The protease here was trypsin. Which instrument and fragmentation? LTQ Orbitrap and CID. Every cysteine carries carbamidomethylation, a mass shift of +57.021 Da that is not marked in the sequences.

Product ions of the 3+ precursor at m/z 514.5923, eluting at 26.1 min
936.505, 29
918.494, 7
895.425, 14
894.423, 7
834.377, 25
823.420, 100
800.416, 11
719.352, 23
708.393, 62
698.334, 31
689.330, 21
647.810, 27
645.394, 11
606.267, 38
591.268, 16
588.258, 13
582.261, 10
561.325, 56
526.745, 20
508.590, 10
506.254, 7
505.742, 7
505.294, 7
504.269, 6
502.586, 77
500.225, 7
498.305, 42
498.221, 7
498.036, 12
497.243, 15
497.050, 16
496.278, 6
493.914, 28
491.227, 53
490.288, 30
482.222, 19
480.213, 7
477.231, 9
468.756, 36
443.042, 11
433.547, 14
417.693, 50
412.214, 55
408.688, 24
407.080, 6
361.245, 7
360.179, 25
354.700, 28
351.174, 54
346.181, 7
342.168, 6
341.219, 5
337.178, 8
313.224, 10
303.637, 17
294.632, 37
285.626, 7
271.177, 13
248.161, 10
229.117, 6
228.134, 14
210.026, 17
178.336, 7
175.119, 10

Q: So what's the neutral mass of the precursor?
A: Result 1540.755 Da; calc: (m/z − 1.00728) × 3.

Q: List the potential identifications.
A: RNM[Oxidation]TSLDFAEITK
Reliability: 99%

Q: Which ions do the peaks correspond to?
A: 229.12 [int LD], 248.16 [y2], 294.63 [b5-H2O^2+], 303.64 [b5^2+], 351.17 [b6-H2O^2+], 354.70 [y6^2+], 360.18 [b6^2+], 361.25 [y3], 408.69 [b7-H2O^2+], 412.21 [y7^2+], 417.69 [b7^2+], 468.76 [y8^2+], 482.22 [b8-H2O^2+], 490.29 [y4], 491.23 [b8^2+], 508.59 [prec-H2O^3+], 526.75 [b9^2+], 561.33 [y5], 582.26 [b10-H2O^2+], 588.26 [b5-H2O], 591.27 [b10^2+], 606.27 [b5], 647.81 [b11^2+], 689.33 [b12-H2O^2+], 698.33 [b12^2+], 708.39 [y6], 719.35 [b6], 823.42 [y7], 834.38 [b7], 918.49 [y8-H2O], 936.51 [y8]

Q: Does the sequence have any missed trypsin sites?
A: Missed cleavage count: 1; located after R1.

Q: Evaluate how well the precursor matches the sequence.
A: m/z calculated: 514.5925. Resulting error: -0.3 ppm.